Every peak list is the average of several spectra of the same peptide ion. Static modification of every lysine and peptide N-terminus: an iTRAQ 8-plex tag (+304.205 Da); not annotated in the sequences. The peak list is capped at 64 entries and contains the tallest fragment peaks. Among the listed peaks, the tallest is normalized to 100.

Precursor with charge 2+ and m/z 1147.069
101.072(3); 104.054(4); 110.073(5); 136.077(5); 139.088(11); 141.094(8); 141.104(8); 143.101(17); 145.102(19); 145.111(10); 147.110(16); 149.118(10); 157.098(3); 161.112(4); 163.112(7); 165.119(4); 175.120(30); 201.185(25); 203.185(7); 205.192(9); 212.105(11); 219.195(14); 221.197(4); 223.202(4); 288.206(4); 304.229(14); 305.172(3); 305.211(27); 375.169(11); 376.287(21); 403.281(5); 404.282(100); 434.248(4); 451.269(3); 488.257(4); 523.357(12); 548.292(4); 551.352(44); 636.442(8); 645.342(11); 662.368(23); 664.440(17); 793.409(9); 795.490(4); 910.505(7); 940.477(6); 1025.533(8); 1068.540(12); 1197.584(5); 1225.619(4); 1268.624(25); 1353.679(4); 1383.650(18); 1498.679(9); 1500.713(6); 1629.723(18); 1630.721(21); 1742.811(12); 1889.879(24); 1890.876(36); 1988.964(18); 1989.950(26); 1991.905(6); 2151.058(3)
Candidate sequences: {"VFIMDDAEQFMPNYLR": "99%"}
Formula: C97[13C]7H157N24[15N]O29S2 | Calculated monoisotopic mass: 2292.1226 Da | Source protein: Chaperone protein HtpG (htpG, P0A6Z3) | Residues: 304-319
Matched peaks: {"101.072": "imm(Q)", "104.054": "imm(M)", "136.077": "imm(Y)", "175.120": "y1", "212.105": "int PN", "288.206": "y2", "305.211": "tag ion", "375.169": "int PNY", "376.287": "a1", "404.282": "b1", "434.248": "y3-NH3", "451.269": "y3", "488.257": "int PNYL", "523.357": "a2", "548.292": "y4-NH3", "551.352": "b2", "636.442": "a3", "645.342": "y5-NH3", "662.368": "y5", "664.440": "b3", "793.409": "y6", "795.490": "b4", "910.505": "b5", "940.477": "y7", "1025.533": "b6", "1068.540": "y8", "1197.584": "y9", "1225.619": "b8", "1268.624": "y10", "1353.679": "b9", "1383.650": "y11", "1498.679": "y12", "1629.723": "y13", "1630.721": "y13 13C", "1742.811": "y14", "1889.879": "y15", "1890.876": "y15 13C"}

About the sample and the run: The analysed material came from Escherichia coli. Fragmentation | HCD.